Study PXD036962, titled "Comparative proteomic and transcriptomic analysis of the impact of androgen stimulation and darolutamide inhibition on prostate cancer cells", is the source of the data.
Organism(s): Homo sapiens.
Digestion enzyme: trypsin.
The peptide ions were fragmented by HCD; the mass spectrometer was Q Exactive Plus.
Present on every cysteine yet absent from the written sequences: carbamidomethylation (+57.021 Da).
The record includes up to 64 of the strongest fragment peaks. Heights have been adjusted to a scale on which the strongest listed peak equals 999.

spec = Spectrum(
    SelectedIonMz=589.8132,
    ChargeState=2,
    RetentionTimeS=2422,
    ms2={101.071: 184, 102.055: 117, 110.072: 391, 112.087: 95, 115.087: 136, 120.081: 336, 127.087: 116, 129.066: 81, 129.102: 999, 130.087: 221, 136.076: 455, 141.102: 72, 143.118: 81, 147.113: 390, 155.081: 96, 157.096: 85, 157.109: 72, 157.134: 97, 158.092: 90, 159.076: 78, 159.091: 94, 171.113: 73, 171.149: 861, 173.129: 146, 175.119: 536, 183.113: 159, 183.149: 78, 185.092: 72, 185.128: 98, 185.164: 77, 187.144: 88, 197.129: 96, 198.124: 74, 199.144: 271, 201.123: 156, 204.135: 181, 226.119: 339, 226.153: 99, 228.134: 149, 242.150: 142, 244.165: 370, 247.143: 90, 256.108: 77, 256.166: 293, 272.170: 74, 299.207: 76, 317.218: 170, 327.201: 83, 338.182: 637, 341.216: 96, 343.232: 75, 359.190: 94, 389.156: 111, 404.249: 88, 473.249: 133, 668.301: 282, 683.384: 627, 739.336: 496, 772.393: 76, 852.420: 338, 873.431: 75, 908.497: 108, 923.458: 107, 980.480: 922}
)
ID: VVGALASQDYR
Reliability: 99%
Not ruled out: none found
Modifications: none | Precursor mass error: +2.3 ppm | Explained intensity: 46% | Source protein: Ataxin-1-like (ATXN1L, P0C7T5) | Residues: 340-350 | Species: Homo sapiens
What each peak is:
175.119,y1
338.182,y2
668.301,y5
739.336,y6
852.420,y7
923.458,y8
980.480,y9
199.144,b2
256.166,b3
327.201,b4
157.109,y1-H2O
158.092,y1-NH3
171.149,a2
299.207,a4
228.134,internal VGA
242.150,internal GAL
341.216,internal VGAL
101.071,Q immonium
112.087,R-NH3 immonium
136.076,Y immonium